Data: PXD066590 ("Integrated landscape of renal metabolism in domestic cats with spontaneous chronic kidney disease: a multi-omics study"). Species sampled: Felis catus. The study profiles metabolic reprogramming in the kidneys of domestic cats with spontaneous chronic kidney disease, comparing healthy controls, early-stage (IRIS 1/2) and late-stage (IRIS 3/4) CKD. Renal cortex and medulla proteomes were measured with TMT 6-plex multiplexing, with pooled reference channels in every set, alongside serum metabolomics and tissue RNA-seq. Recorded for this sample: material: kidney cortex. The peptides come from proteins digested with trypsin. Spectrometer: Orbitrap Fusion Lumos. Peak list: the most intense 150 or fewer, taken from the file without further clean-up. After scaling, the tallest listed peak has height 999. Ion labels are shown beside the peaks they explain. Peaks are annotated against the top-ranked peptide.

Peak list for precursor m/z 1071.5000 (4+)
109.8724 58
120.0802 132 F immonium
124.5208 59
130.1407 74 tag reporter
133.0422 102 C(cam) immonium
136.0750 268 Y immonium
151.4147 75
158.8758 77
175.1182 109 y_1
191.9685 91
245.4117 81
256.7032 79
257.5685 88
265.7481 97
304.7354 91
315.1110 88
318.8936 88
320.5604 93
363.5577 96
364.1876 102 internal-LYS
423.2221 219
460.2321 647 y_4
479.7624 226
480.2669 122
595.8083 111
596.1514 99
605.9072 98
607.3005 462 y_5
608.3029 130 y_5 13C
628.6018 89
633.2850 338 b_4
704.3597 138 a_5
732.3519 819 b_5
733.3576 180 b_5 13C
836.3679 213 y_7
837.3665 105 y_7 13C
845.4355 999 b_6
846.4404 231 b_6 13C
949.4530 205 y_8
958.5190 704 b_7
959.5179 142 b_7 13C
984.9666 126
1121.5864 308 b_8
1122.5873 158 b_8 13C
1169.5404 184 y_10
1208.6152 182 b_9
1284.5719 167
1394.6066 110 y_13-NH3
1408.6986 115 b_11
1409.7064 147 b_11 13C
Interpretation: [TMT6plex]-DC[Carbamidomethyl]AGVILYSAEC[Carbamidomethyl]ATQVALDGIQC[Carbamidomethyl]FGANGYINDFPMGR (probable)
Modified residues: a TMT 6/10/11-plex tag on the N-terminus, carbamidomethylation on C2, carbamidomethylation on C12 and carbamidomethylation on C23; Calculated monoisotopic mass: 4281.9795 Da; Precursor error: -2.0 ppm; Share of listed intensity explained: 75%; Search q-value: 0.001; Protein match: Isovaleryl-CoA dehydrogenase, mitochondrial (IVD, A0ABI7Y7Z3); Position in protein: 362-398; Species: Felis catus; Neutral mass: 4281.971 Da; Residues the ladder does not order: D1-G4, A10-E11, C12-N27, G28-Y29, N31-D32, P34-G36